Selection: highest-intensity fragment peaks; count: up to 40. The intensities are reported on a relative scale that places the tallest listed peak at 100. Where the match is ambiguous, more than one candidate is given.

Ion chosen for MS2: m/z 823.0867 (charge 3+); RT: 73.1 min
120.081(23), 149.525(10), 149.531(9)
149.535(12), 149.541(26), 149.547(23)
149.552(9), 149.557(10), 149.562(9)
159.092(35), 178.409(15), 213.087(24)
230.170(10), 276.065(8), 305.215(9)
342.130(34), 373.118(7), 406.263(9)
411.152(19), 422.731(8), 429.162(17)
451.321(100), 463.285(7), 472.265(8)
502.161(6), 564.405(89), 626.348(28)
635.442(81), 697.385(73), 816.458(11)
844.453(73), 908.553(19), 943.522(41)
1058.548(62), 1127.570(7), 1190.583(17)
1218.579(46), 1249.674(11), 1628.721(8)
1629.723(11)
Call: (tmtpro)-TGYAFVDC(cam)PDESWALK(tmtpro), 99%
Chemical formula: C100[13C]14H169N21[15N]4O33S
Calculated monoisotopic mass: 2466.2386 Da
Precursor mass error: -0.2 ppm
Share of listed intensity explained: 83%
Peak identities: 451.321 is y1 | 564.405 is y2 | 635.442 is y3 | 908.553 is y5 | 1249.674 is y8 | 406.263 is b1 | 463.285 is b2 | 626.348 is b3 | 697.385 is b4 | 844.453 is b5 | 943.522 is b6 | 1058.548 is b7 | 1218.579 is b8 | 1628.721 is b12-H2O | 816.458 is a5 | 1190.583 is a8 | 213.087 is PD internal | 276.065 is DC(cam) internal | 342.130 is PDE internal | 373.118 is DC(cam)P internal | 429.162 is PDES internal | 502.161 is C(cam)PDE internal | 120.081 is Imm-F | 159.092 is Imm-W | 305.215 is intact tag | 1629.723 is b12-H2O isotope

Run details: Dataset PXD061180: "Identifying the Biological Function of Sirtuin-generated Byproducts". The biological material was derived from Homo sapiens. Sample conditions: strain: HCT116; material: cell lysate; extract: soluble fraction after 48-58 °C heat gradient; multiplexed treatments: water control, O-acetyl-ADP-ribose, ADP-ribose, nicotinamide, NAD, AMP (1 mM each). Proteolysis: trypsin. Acquisition details: instrument Orbitrap Fusion Lumos, fragmentation HCD.